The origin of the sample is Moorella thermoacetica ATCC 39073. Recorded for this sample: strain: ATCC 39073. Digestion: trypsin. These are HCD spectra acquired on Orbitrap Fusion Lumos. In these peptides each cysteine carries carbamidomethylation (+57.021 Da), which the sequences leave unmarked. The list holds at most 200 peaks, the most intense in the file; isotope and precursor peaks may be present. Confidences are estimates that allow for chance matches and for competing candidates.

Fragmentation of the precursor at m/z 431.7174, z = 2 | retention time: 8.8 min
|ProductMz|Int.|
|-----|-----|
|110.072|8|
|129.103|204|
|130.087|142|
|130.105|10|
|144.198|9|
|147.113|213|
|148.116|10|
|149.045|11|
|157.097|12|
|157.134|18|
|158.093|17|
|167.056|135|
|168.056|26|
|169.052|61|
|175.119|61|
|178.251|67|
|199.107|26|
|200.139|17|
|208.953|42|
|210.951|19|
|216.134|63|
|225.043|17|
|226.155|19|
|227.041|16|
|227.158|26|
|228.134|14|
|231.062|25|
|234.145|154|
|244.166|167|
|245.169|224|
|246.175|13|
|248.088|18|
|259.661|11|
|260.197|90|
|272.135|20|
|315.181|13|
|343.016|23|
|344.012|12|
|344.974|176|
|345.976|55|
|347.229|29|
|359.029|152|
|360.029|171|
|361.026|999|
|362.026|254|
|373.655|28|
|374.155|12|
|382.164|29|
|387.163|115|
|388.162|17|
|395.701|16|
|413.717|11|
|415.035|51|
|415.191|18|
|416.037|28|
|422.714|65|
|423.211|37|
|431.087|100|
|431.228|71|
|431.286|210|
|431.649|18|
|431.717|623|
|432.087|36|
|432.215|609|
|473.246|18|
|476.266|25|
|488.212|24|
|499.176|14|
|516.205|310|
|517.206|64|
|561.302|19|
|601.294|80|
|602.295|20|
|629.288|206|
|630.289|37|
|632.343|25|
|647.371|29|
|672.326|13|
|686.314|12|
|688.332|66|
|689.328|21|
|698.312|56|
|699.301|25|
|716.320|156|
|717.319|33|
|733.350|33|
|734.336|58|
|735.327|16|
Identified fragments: y(1)-H2O = 129.103; y(1)-NH3 = 130.087; y(1)-H2O iso1 = 130.105; y(1) = 147.113; y(1) iso1 = 148.116; y(2)-H2O = 216.134; y(2) = 234.145; b(2) = 272.135; y(3) = 347.229; b(3) = 387.163; b(3) iso1 = 388.162; precursor-H2O 2+ = 422.714; precursor 2+ = 431.717; precursor 2+ iso1 = 432.215; y(4) = 476.266; a(4) = 488.212; b(4)-NH3 = 499.176; b(4) = 516.205; b(4) iso1 = 517.206; a(5) = 601.294; a(5) iso1 = 602.295; b(5) = 629.288; b(5) iso1 = 630.289; b(6)-H2O = 698.312; b(6)-NH3 = 699.301; b(6) = 716.320; b(6) iso1 = 717.319
Possible sequences:
  RDDELSK | confident, 99%
Error: +1.2 ppm; Explained intensity: 45%; Backbone bonds with an ion: 5 of 6; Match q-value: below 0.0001; Precursor neutral mass: 861.420 Da